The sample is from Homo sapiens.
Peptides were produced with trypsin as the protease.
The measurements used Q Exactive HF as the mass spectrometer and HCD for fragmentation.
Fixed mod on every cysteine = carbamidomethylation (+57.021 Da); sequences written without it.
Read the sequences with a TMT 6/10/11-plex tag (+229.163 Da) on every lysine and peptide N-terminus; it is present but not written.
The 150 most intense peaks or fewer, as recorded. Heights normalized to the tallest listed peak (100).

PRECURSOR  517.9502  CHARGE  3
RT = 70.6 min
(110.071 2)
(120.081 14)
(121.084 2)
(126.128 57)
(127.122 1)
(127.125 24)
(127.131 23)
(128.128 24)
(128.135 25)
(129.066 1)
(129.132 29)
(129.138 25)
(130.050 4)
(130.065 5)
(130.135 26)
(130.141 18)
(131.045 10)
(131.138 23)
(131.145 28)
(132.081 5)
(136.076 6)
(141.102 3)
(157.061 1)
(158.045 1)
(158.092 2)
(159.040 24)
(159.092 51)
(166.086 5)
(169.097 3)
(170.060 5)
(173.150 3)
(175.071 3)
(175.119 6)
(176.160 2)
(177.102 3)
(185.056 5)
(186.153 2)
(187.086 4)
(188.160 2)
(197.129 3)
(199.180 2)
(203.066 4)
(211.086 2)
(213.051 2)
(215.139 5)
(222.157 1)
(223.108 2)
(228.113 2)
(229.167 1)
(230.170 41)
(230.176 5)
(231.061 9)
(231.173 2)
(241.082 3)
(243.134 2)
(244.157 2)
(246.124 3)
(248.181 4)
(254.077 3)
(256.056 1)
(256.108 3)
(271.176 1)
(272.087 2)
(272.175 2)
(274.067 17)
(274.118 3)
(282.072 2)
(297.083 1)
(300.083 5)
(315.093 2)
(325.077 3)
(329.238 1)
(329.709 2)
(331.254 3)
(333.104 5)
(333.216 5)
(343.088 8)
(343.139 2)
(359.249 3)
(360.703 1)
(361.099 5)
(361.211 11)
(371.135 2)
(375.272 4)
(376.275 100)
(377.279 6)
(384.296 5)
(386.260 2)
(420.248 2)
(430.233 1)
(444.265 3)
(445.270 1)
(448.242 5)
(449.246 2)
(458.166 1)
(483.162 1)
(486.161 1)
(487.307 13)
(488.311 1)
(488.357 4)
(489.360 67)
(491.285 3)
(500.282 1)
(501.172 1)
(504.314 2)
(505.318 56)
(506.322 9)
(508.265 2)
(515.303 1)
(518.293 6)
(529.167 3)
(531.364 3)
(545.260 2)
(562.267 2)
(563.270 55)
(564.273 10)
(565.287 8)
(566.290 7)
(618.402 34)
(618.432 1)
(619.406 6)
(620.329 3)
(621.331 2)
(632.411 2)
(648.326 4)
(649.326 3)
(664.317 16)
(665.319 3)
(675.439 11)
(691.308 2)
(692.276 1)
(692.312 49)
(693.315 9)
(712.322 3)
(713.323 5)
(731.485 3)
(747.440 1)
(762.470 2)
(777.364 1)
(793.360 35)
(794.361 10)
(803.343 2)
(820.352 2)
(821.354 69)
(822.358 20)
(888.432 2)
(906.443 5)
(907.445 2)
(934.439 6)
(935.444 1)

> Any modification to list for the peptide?
None.

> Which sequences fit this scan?
MSDEEILEK
Match probability: 99%
Other candidates: -

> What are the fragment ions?
126.128 is tag reporter; 127.122 is tag reporter; 127.125 is tag reporter; 127.131 is tag reporter; 128.128 is tag reporter; 128.135 is tag reporter; 129.132 is tag reporter; 129.138 is tag reporter; 130.135 is tag reporter; 130.141 is tag reporter; 131.138 is tag reporter; 131.145 is tag reporter; 175.071 is internal SD-CO; 185.056 is internal SD-H2O; 203.066 is internal SD; 215.139 is internal EI-CO; 230.170 is cleaved tag; 231.173 is cleaved tag iso1; 243.134 is internal EI; 244.157 is y2-H2O(2+); 333.216 is a1; 359.249 is y1-NH3; 361.211 is b1; 376.275 is y1; 377.279 is y1 iso1; 420.248 is a2; 430.233 is b2-H2O; 448.242 is b2; 449.246 is b2 iso1; 487.307 is y2-H2O; 488.311 is y2-H2O iso1; 505.318 is y2; 506.322 is y2 iso1; 545.260 is b3-H2O; 563.270 is b3; 564.273 is b3 iso1; 618.402 is y3; 619.406 is y3 iso1; 664.317 is a4; 665.319 is a4 iso1; 692.312 is b4; 693.315 is b4 iso1; 731.485 is y4; 793.360 is a5; 794.361 is a5 iso1; 803.343 is b5-H2O; 821.354 is b5; 822.358 is b5 iso1; 906.443 is a6; 907.445 is a6 iso1; 934.439 is b6; 935.444 is b6 iso1

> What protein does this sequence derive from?
Serine/threonine-protein kinase PAK 1 (PAK1, Q13153), residues 248 to 256.

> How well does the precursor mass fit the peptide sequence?
Theory gives m/z 517.9495; the error is then +1.3 ppm.